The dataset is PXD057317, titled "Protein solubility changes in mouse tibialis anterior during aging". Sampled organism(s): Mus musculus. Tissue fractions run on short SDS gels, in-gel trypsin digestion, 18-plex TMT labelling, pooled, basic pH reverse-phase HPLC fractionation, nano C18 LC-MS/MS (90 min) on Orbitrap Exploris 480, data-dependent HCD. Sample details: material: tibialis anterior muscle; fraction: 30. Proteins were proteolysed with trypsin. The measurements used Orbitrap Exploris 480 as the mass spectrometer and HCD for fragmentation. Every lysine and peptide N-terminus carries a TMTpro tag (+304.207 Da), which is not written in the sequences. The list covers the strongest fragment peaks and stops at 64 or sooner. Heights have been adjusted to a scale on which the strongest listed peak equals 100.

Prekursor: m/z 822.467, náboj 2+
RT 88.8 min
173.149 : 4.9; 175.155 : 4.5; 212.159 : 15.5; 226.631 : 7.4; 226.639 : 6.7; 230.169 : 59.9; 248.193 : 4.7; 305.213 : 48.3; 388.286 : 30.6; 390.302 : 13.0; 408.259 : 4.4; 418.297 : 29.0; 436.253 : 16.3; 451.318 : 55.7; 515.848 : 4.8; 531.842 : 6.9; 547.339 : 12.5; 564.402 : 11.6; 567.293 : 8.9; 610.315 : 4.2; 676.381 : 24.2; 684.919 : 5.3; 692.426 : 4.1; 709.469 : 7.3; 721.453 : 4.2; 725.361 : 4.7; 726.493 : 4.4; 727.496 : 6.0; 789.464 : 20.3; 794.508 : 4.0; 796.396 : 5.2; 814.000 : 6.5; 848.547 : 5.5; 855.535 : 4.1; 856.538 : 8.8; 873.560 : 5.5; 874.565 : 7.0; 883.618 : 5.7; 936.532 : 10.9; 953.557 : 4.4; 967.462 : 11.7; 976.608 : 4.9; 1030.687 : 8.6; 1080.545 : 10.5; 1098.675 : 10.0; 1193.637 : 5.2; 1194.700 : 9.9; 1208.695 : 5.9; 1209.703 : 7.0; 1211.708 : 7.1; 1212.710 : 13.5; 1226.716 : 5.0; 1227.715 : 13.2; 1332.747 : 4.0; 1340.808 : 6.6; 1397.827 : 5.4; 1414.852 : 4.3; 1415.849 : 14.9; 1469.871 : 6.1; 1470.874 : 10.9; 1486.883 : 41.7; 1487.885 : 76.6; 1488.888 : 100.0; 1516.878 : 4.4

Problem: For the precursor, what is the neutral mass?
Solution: Neutral mass: 1642.919 Da; formula: (m/z − 1.00728) × 2.

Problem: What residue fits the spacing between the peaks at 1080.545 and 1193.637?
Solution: The spacing of 113.092 matches leucine or isoleucine (L/I), whose residue mass is 113.084.

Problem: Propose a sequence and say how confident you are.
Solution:
1. MMTGAGNILK (confidence 90%)

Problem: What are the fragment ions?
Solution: y1 = 451.318; y2 = 564.402; y5 = 848.547; y7 = 976.608; y9 = 1208.695; b1 = 436.253; b2 = 567.293; b4 = 725.361; b5 = 796.396; b7 = 967.462; b8 = 1080.545; b9 = 1193.637; a1 = 408.259; whole tag = 305.213; y9 M+1 = 1209.703

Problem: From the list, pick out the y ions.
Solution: y1, y2, y5, y7 and y9.